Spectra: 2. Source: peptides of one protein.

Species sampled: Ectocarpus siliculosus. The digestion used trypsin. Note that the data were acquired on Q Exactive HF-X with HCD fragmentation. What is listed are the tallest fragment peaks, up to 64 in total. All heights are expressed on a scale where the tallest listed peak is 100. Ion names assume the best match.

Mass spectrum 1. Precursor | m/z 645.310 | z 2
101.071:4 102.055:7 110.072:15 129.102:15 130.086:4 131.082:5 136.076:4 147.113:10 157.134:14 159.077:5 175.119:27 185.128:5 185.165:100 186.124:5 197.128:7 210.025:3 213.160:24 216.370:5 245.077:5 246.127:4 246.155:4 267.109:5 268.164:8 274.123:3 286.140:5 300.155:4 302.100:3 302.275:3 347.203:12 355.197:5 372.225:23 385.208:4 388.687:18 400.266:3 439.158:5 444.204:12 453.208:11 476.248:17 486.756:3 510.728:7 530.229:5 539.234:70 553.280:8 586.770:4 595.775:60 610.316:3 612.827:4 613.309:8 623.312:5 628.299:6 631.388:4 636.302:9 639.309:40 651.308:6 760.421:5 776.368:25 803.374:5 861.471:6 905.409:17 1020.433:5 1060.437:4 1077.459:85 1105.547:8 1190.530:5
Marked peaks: 185.165 is a2 | 1077.459 is y9 | 539.234 is y9^2 | 595.775 is y10^2 | 639.309 is y5 | 175.119 is y1 | 776.368 is y6 | 213.160 is b2 | 388.687 is y6^2 | 905.409 is y7 | 476.248 is y4 | 110.072 is H immonium | 444.204 is y7-H2O^2 | 347.203 is y3 | 453.208 is y7^2 | 636.302 is precursor-H2O^2 | 510.728 is y8^2 | 102.055 is E immonium | 651.308 is b6 | 623.312 is a6 | 1190.530 is y10 | 1020.433 is y8 | 245.077 is internal DE | 267.109 is internal EH | 439.158 is internal GDEH | 530.229 is y9-H2O^2 | 286.140 is internal IGD | 1060.437 is y9-NH3 | 385.208 is b4 | 586.770 is y10-H2O^2 | 136.076 is Y immonium | 246.155 is y2 | 302.100 is internal GDE
Candidates, best first:
1. VIGDEHYETAR (firm, 99%)

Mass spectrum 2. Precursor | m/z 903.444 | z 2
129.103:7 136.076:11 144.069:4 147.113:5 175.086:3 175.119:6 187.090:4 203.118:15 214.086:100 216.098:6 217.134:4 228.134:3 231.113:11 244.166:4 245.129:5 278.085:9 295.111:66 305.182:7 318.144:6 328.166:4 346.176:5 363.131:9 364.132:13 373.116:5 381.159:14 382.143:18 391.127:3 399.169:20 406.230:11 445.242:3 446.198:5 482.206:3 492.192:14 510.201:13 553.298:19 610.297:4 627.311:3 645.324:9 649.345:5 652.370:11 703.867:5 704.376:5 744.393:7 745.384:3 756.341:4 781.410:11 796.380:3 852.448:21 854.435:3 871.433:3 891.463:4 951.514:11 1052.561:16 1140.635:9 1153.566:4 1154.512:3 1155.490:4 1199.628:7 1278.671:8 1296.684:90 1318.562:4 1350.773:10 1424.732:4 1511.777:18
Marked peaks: 1296.684 is y12 | 295.111 is b2 | 852.448 is y8 | 553.298 is y5 | 382.143 is b3 | 1511.777 is y14 | 1052.561 is y10 | 492.192 is b4-H2O | 510.201 is b4 | 364.132 is b3-H2O | 652.370 is y6 | 951.514 is y9 | 231.113 is b2-CH4SO | 406.230 is y4 | 781.410 is y7 | 645.324 is internal PFTVAE | 363.131 is internal M(+15.99)SQ | 1278.671 is y12-H2O | 305.182 is y3 | 1199.628 is y11 | 129.103 is y1-H2O | 216.098 is internal SQ | 318.144 is b3-CH4SO | 147.113 is y1 | 346.176 is internal PFT | 245.129 is internal PF | 703.867 is y13-H2O^2 | 217.134 is internal PF-CO | 328.166 is internal PFT-H2O | 1424.732 is y13 | 1154.512 is b10 | 445.242 is internal PFTV | 482.206 is a4
Candidates, best first:
1. FM(+15.99)SQPFTVAEVFTGTK (firm, 99%)

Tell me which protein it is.
ATP synthase subunit beta (Esi_0327_0021, D7FXG1).

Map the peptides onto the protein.
VIGDEHYETAR (392-402), FMSQPFTVAEVFTGTK (443-458).

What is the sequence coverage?
The sequence coverage is 27 of 508 residues, equal to 5%.